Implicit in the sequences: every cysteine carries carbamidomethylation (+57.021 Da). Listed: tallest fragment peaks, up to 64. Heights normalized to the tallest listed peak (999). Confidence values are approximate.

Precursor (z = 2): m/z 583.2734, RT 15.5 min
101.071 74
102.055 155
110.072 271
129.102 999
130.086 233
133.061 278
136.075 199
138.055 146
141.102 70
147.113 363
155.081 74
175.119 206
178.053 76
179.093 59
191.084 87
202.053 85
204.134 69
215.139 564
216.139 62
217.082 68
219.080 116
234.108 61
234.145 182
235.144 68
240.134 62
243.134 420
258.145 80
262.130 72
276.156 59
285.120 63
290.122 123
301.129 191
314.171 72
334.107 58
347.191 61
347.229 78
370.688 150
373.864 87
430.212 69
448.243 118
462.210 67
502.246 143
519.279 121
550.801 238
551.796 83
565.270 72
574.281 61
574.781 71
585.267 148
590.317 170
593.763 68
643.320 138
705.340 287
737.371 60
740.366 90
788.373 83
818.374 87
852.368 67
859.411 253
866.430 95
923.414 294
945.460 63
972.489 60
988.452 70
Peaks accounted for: 147.113 (y1 +K) | 276.156 (y2 +E) | 347.191 (y3 +A) | 448.243 (y4 +T) | 519.279 (y5 +A) | 590.317 (y6 +A) | 705.340 (y7 +D) | 852.368 (y8 +M(ox)) | 923.414 (y9 +A) | 462.210 (y9 2+) | 243.134 (b2 +LE) | 314.171 (b3 +A) | 129.102 (y1-H2O) | 130.086 (y1-NH3) | 258.145 (y2-H2O) | 502.246 (y5-NH3) | 788.373 (y8-CH4SO) | 859.411 (y9-CH4SO) | 430.212 (y9-CH4SO 2+) | 988.452 (y10-CH4SO) | 215.139 (a2) | 334.107 (int AM(ox)D) | 102.055 (Imm-E)
Best match: LEAM(ox)DAATAEK - confident, 99%
Matched intensity: 52%
Cleavages seen: 9 of 10
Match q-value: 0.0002
Neutral mass: 1164.532 Da

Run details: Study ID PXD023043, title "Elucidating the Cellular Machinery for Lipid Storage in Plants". Species: Nicotiana benthamiana. Sample details: material: leaf GFP affinity capture eluate; extract: GFP-Trap pull-down, in-gel trypsin digest. The digesting enzyme was trypsin. Tandem mass spectra were obtained on Q Exactive.